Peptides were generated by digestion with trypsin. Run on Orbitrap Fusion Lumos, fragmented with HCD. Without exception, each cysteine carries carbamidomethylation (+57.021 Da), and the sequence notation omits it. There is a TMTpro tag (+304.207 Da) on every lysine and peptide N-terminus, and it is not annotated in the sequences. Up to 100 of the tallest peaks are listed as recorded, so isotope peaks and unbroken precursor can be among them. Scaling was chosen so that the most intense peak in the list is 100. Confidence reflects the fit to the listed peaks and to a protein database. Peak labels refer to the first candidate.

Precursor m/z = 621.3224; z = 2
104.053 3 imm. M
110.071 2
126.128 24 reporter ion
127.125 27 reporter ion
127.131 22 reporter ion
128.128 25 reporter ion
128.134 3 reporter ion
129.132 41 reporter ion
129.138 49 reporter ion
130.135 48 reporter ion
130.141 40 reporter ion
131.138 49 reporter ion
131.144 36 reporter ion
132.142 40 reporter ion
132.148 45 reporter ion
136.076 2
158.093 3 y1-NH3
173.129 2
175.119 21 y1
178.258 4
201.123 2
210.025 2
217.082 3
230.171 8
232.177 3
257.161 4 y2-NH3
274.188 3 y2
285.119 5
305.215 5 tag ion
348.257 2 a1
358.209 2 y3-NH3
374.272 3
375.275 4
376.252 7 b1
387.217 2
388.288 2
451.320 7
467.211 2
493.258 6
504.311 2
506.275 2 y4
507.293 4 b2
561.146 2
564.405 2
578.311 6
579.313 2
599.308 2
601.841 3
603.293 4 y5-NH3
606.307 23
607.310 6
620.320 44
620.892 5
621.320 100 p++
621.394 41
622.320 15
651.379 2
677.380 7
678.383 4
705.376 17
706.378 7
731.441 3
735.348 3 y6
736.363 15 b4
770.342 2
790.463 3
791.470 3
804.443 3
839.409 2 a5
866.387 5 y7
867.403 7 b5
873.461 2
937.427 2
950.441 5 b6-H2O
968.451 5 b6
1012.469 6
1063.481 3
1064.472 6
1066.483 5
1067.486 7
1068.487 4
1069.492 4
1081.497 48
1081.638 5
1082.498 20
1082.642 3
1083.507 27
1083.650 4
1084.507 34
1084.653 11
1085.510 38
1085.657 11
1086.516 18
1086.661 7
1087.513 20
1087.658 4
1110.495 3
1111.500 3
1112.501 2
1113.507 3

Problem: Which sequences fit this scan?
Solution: AMDNMTVR
Conf.: very strong
Lower-ranked matches: nothing close

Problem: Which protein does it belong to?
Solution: Adrenodoxin, mitochondrial (Fdx1, P46656), residues 163 to 170.

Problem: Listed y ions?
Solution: y1, y2, y4, y6 and y7.

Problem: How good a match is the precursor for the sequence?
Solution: The mass error is +5.9 ppm, as the calculated m/z is 621.3187.

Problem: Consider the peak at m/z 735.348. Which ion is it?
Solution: m/z 735.348 is assigned as y6, that is, the last 6 residues (DNMTVR), charge 1+.